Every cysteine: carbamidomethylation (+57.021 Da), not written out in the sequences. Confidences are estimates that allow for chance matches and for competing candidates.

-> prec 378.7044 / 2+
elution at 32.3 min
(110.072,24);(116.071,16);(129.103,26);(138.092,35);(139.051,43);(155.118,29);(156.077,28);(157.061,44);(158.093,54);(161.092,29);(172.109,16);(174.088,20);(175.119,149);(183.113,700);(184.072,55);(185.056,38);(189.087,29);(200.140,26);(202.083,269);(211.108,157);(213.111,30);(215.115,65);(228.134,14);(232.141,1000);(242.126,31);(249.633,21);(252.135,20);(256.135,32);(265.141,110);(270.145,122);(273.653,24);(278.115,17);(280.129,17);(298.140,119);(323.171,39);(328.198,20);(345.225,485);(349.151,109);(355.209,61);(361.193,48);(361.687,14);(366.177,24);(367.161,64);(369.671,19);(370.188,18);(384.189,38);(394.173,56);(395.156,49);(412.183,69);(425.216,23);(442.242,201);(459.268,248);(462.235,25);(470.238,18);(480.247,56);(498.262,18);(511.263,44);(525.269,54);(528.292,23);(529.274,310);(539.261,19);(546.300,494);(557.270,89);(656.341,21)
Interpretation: (pyro)-QVSNIGR
Confidence: 0.99
Formula: C31H53N11O11; Calculated monoisotopic mass: 755.3926 Da; Cleavages seen: 5 of 6; Source protein: Probable ATP-dependent RNA helicase DDX41 (DDX41, Q9UJV9); Protein positions: 605-611; Protein's organism: Homo sapiens; Observed mass: 755.394 Da
Annotated peaks:
(110.072,24) (?);(116.071,16) (?);(129.103,26) (?);(138.092,35) (?);(139.051,43) (?);(155.118,29) (?);(156.077,28) (?);(157.061,44) (?);(158.093,54) (y1-NH3);(161.092,29) (?);(172.109,16) (?);(174.088,20) (internal SN-CO);(175.119,149) (y1);(183.113,700) (a2);(184.072,55) (internal SN-H2O);(185.056,38) (?);(189.087,29) (?);(200.140,26) (internal NI-CO);(202.083,269) (internal SN);(211.108,157) (b2);(213.111,30) (?);(215.115,65) (y2-NH3);(228.134,14) (internal NI);(232.141,1000) (y2);(242.126,31) (?);(249.633,21) (?);(252.135,20) (?);(256.135,32) (?);(265.141,110) (y5-NH3^2);(270.145,122) (a3);(273.653,24) (y5^2);(278.115,17) (?);(280.129,17) (b3-H2O);(298.140,119) (b3);(323.171,39) (?);(328.198,20) (y3-NH3);(345.225,485) (y3);(349.151,109) (?);(355.209,61) (?);(361.193,48) (?);(361.687,14) (?);(366.177,24) (?);(367.161,64) (?);(369.671,19) (?);(370.188,18) (parent-NH3^2);(384.189,38) (a4);(394.173,56) (b4-H2O);(395.156,49) (b4-NH3);(412.183,69) (b4);(425.216,23) (?);(442.242,201) (y4-NH3);(459.268,248) (y4);(462.235,25) (?);(470.238,18) (?);(480.247,56) (?);(498.262,18) (?);(511.263,44) (?);(525.269,54) (b5);(528.292,23) (y5-H2O);(529.274,310) (y5-NH3);(539.261,19) (?);(546.300,494) (y5);(557.270,89) (?);(656.341,21) (?)

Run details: Source species: Homo sapiens. Protein cleavage by trypsin. The spectra were recorded with HCD fragmentation.